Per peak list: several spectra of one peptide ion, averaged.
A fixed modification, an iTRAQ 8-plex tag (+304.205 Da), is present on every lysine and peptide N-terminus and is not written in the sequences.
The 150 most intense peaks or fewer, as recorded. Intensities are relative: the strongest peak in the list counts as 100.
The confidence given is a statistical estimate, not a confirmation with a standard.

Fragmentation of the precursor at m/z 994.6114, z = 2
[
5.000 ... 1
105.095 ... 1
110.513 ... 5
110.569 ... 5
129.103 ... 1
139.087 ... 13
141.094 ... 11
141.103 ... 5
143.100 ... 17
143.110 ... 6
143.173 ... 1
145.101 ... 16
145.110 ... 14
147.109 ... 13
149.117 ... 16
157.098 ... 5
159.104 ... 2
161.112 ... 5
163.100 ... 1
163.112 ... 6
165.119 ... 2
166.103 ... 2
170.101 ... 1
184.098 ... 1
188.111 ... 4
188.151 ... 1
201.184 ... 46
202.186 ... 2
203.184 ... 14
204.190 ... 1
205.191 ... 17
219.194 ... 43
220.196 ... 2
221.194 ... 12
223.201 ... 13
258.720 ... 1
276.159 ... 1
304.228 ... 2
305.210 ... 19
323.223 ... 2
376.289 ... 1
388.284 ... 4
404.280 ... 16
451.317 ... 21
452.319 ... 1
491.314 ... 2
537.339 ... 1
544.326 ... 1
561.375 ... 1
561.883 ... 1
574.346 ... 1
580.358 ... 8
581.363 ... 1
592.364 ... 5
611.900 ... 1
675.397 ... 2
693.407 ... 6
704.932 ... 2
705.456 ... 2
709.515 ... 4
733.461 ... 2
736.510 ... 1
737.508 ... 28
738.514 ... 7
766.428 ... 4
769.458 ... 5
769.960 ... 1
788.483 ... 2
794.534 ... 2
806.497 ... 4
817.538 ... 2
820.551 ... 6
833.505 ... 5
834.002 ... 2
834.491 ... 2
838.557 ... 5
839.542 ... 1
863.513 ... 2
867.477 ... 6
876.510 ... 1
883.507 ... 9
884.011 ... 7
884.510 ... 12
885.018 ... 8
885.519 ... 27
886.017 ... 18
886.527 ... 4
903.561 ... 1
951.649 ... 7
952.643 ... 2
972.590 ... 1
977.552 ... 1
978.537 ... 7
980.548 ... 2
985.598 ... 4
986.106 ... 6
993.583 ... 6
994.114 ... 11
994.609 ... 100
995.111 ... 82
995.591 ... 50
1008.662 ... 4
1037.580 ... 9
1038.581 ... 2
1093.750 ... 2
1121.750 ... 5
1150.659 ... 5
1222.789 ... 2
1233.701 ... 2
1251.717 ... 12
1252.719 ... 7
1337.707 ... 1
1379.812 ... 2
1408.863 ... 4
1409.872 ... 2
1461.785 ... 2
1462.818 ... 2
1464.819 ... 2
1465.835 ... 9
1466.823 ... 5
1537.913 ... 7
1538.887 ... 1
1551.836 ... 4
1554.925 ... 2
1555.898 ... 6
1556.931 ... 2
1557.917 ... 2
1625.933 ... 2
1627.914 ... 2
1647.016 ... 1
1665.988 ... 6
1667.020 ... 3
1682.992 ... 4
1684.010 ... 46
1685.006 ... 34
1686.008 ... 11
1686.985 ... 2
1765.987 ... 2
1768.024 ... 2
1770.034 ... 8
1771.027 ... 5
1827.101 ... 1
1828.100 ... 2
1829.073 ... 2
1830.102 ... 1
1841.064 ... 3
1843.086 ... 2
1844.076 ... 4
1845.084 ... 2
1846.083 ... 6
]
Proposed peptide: KTLGLTGEEK, 99%
Mods: only the fixed ones
Elemental formula: C67[13C]21H154N21[15N]3O26
Calculated mass: 1987.2082 Da
Bond coverage: 8 of 9
Order not shown by the fragments: G7-E8
Identified fragments: y1 (451.32) | y2 (580.36) | y4 (766.43) | y5 (867.48) | y6 (980.55) | y7 (1037.58) | y8 (1150.66) | y9 (1251.72) | b1 (737.51) | b2 (838.56) | b3 (951.65) | b4 (1008.66) | b5 (1121.75) | b5(2+) (561.38) | b6 (1222.79) | b6(2+) (611.90) | b8 (1408.86) | b8(2+) (704.93) | b9 (1537.91) | b9(2+) (769.46) | y9-H2O (1233.70) | b2-H2O (820.55) | a1 (709.52) | a5 (1093.75) | precursor-H2O(2+) (985.60) | precursor-NH3(2+) (986.11) | precursor(2+) (994.61) | intact tag (305.21) | y1 iso1 (452.32) | b5(2+) iso1 (561.88) | y2 iso1 (581.36) | b1 iso1 (738.51) | b9(2+) iso1 (769.96) | b3 iso1 (952.64) | precursor(2+) iso1 (995.11) | y7 iso1 (1038.58) | y9 iso1 (1252.72) | b8 iso1 (1409.87)

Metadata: Source species: Escherichia coli. Fragmentation by HCD.